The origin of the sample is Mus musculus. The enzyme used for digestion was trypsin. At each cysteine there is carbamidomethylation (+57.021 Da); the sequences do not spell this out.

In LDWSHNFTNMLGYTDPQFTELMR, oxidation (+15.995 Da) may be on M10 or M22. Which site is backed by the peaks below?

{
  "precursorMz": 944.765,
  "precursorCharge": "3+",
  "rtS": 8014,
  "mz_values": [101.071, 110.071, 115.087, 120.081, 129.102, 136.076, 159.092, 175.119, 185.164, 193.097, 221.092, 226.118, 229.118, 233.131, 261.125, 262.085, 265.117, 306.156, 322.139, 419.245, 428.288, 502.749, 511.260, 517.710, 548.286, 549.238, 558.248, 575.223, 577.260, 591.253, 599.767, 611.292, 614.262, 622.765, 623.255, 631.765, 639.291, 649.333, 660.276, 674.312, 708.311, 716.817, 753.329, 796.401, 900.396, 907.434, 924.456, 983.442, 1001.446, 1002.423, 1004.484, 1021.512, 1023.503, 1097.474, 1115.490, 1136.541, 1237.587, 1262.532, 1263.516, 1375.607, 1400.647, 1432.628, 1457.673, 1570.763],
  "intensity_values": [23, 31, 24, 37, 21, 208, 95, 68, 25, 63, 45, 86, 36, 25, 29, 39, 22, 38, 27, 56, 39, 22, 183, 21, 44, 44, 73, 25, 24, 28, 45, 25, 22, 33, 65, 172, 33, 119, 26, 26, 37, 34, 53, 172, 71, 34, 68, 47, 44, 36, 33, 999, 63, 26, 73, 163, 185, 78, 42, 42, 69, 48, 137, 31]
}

Supporting ion data: y8 2+ at 511.260, y8 at 1021.512 and y10 at 1237.587. Fit: M10, not M22. LDWSHNFTNM(ox)LGYTDPQFTELMR, with M10 as the site.

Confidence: almost certain
Fragment ions: y8 1021.512, Imm-Y 136.076, y10 1237.587, y8 2+ 511.260, b10 2+ 631.765, y6 796.401, y9 1136.541, y12 1457.673, y5 649.333, Imm-W 159.092, int. PQ 226.118, b10 1262.532, b9 2+ 558.248, b9 1115.490, b7 900.396, y11 1400.647, y7 924.456, y1 175.119, b10-NH3 2+ 623.255, int. GY-CO 193.097, y3 419.245, b6 753.329, b12 1432.628, b8-H2O 983.442, int. GY 221.092, y4 548.286, b8 1001.446, b9-H2O 2+ 549.238, b11 1375.607, int. NM(ox) 262.085, y2 306.156, Imm-F 120.081, b12-NH3 2+ 708.311, b2 229.118, y7-NH3 907.434, b12 2+ 716.817, y8-NH3 1004.484, b10-H2O 2+ 622.765, b5 639.291, y13 1570.763, Imm-H 110.071, int. M(ox)L 261.125, int. GYT 322.139, b9-H2O 1097.474, a5 611.292, int. M(ox)L-CO 233.131, Imm-Q 101.071, int. YT 265.117, y8-NH3 2+ 502.749